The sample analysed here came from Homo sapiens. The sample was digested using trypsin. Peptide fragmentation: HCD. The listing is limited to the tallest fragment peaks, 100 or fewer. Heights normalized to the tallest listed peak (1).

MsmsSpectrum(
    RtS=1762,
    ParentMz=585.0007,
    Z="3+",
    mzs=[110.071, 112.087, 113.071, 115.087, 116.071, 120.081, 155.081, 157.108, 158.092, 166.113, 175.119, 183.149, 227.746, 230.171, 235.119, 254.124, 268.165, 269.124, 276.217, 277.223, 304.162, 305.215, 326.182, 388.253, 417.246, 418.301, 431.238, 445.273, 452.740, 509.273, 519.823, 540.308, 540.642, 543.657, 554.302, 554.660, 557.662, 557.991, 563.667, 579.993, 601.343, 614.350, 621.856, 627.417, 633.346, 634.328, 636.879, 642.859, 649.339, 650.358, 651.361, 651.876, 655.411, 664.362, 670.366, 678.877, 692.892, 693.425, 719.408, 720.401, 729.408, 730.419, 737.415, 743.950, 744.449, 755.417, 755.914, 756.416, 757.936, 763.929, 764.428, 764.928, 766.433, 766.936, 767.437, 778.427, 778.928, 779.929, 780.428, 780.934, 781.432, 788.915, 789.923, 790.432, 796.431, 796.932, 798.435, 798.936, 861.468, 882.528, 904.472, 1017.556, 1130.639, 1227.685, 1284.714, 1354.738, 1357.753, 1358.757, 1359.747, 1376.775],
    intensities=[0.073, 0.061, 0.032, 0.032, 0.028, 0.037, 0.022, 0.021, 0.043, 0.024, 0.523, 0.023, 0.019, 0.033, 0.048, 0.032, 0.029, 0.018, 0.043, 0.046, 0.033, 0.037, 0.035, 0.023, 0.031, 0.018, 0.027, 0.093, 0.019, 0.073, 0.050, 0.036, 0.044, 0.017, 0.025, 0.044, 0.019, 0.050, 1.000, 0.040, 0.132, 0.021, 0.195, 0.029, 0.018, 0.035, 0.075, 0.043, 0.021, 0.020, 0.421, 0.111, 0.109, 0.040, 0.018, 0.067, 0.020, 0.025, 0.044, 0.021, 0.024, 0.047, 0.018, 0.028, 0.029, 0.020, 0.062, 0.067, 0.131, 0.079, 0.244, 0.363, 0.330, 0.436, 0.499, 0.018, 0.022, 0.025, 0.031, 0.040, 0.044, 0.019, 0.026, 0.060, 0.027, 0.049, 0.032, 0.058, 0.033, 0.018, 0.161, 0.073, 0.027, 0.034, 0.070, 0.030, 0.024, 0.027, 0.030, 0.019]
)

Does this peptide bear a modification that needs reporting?
Yes, this peptide has a TMTpro tag on the N-terminus and oxidation on M1.

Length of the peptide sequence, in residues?
It contains 12 residues.

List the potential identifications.
(+304.21)-M(+15.99)GPLINRPHLER
Estimated probability: 99%

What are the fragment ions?
y1 (175.119) | y2 (304.162) | y3 (417.246) | y4 (554.302) | y5 (651.361) | y5²⁺ (326.182) | b2 (509.273) | b4 (719.408) | y1-H2O (157.108) | y1-NH3 (158.092) | y5-H2O (633.346) | y5-NH3 (634.328) | y6-NH3 (790.432) | y7-NH3 (904.472) | y7-NH3²⁺ (452.740) | y8-NH3 (1017.556) | y9-NH3 (1130.639) | y10-NH3 (1227.685) | y10-NH3²⁺ (614.350) | y11-NH3 (1284.714) | y11-NH3²⁺ (642.859) | b2-CH4SO (445.273) | b4-CH4SO (655.411) | b11-H2O²⁺ (780.934) | b11-NH3²⁺ (781.432) | parent-CH4SO³⁺ (563.667) | int. GPL (268.165) | H immonium (110.071) | R-NH3 immonium (112.087) | tag ion (305.215)

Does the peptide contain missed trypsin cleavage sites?
There are none.